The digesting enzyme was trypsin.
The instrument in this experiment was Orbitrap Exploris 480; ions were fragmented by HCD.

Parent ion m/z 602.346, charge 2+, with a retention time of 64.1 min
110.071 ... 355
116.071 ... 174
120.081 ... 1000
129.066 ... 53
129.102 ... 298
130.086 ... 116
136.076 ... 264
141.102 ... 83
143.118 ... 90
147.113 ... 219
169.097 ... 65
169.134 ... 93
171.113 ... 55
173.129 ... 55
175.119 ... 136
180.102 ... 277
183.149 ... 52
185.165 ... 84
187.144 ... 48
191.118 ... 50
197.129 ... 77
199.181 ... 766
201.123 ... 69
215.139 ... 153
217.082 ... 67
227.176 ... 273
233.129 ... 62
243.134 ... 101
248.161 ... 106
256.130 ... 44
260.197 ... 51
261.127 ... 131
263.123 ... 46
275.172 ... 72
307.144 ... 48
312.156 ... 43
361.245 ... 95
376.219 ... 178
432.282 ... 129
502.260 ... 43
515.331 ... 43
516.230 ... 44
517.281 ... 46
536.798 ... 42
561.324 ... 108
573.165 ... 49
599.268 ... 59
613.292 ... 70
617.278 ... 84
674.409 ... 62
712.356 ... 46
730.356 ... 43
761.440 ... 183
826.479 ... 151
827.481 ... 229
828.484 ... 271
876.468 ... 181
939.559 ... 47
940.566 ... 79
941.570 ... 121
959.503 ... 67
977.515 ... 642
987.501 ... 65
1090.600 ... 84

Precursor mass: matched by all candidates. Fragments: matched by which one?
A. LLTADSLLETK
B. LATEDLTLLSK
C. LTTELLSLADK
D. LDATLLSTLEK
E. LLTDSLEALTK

LLTDSLEALTK, listed as E. How many b and y ions match? 7 for A, 2 for B, 3 for C, 2 for D and 11 for E.

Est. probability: 99%
Peaks accounted for:
ion	m/z
y1-H2O	129.102
y1-NH3	130.086
y1	147.113
a2	199.181
b2	227.176
y2	248.161
y3	361.245
y4	432.282
y10-H2O++	536.798
y5	561.324
y6	674.409
y7	761.440
y8	876.468
y9-H2O	959.503
y9	977.515
y10	1090.600